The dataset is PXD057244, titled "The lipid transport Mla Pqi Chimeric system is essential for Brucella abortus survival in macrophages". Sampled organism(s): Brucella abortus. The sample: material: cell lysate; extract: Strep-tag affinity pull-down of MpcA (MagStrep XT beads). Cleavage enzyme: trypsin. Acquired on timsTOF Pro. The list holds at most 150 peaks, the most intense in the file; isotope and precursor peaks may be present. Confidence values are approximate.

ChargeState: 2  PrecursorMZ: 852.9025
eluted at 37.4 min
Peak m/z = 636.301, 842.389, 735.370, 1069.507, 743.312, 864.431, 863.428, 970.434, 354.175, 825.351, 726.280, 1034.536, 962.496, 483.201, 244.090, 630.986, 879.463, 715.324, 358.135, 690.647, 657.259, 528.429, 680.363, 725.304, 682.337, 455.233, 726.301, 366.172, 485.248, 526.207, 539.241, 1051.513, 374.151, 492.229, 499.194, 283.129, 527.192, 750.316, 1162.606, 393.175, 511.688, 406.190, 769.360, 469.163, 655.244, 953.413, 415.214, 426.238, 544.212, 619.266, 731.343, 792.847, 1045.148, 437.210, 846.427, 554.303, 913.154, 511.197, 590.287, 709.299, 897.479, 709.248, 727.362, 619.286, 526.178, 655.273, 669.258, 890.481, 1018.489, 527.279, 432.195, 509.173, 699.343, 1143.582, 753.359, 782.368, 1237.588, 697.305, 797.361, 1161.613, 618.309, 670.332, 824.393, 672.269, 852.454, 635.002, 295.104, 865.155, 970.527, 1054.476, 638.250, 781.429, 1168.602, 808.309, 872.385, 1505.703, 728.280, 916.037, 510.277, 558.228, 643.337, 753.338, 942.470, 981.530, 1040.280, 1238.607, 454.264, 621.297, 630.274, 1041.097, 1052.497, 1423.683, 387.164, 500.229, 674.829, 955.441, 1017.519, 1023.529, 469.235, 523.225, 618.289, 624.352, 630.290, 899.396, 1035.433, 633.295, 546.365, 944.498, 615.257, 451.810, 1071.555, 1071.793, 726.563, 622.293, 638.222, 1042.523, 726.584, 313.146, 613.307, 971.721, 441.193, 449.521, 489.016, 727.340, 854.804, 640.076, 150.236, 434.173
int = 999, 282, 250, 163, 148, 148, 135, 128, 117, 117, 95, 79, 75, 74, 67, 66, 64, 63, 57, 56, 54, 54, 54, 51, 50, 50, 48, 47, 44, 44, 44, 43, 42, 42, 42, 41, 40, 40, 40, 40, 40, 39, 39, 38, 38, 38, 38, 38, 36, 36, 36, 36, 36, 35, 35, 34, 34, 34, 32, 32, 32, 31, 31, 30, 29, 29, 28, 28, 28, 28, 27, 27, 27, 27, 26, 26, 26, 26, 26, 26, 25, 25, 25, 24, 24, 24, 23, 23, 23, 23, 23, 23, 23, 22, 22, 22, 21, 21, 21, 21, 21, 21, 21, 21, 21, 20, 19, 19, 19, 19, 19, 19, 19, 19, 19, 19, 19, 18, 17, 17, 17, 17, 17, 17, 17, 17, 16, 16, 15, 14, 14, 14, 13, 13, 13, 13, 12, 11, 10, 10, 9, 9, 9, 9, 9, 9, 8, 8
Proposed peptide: GDANWQAVQVPAGQTY
Conf.: 99%
Explained intensity: 54%; Backbone bonds with an ion: 11 of 15; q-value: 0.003; Species: Brucella abortus; Order not shown by the fragments: G1-A3, G13-Q14, T15-Y16
Labelled peaks: 244.090 b_3, 283.129 y_2, 354.175 internal PAGQ, 358.135 b_4, 393.175 y_3-H2O, 485.248 internal WQAV, 500.229 internal ANWQ, 526.207 b_5-H2O, 527.192 b_5-NH3, 539.241 y_5, 544.212 b_5, 618.289 y_6-H2O, 619.266 y_6-NH3, 636.301 y_6, 655.244 b_6-NH3, 672.269 b_6, 725.304 b_7-H2O, 726.280 b_7-NH3, 726.301 b_7-H2O M+1, 735.370 y_7, 743.312 b_7, 825.351 b_8-NH3, 842.389 b_8, 863.428 y_8, 864.431 y_8 M+1, 944.498 y_9-H2O, 953.413 b_9-NH3, 962.496 y_9, 970.434 b_9, 1051.513 b_10-H2O, 1052.497 b_10-NH3, 1069.507 b_10, 1143.582 y_11-H2O, 1161.613 y_11, 1237.588 b_12, 1505.703 b_15-H2O